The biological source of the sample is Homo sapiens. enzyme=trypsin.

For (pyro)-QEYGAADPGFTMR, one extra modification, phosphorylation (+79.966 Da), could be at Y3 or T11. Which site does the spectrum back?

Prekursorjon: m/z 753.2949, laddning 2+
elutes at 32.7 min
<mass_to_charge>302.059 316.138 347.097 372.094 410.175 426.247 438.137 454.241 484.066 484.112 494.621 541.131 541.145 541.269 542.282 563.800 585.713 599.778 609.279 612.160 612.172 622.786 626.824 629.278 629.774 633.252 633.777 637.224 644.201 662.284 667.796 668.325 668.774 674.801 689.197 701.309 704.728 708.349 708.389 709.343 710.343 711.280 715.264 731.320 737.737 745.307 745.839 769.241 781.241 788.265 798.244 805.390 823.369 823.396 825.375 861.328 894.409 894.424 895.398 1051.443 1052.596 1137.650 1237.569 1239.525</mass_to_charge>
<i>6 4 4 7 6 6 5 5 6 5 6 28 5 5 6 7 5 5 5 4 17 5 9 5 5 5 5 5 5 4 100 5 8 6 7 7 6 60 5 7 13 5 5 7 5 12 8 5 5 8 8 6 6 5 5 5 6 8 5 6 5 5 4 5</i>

b4+ at 541.131, b5+ at 612.172 and y6+ at 708.349 will fit Y3 but will not fit T11. Y3 is the modified position, so the peptide reads (pyro)-QEY(ph)GAADPGFTMR.

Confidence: 0.99
Interpreted peaks: 372.09 (int(Y(ph)GA)); 484.11 (b3+); 541.13 (b4+); 612.17 (b5+); 633.25 (y11++); 708.35 (y6+); 798.24 (b7+); 823.37 (y7+); 894.41 (y8+)